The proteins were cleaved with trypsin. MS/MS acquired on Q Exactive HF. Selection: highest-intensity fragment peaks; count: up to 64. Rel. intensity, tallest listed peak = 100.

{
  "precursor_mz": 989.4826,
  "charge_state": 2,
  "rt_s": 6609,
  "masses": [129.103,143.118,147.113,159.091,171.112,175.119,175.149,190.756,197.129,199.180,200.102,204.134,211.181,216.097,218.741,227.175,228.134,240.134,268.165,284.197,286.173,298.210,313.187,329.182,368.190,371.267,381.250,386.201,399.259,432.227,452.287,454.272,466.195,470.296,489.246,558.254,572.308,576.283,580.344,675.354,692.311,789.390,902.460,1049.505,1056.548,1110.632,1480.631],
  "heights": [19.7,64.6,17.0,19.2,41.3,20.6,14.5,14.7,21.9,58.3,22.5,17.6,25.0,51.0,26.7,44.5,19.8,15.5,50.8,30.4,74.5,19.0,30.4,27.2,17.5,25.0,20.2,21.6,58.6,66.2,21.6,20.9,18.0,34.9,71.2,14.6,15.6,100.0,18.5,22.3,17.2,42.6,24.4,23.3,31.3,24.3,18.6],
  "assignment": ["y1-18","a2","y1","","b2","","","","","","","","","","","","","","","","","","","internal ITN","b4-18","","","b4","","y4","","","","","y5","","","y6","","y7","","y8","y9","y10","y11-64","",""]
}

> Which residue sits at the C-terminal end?
K, lysine.

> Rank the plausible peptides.
GITNLNNMAM[+15.9949]INVSGPGMK
Confidence in the match: 90%
Close rivals: GITNLNNM[+15.9949]AMINVSGPGMK - 10%
Positional isomers that this scan does not fully resolve.

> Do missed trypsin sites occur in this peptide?
No missed sites.

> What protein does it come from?
Bifunctional aspartokinase/homoserine dehydrogenase (thrA, B1VJ39, Proteus mirabilis), residues 308 to 326.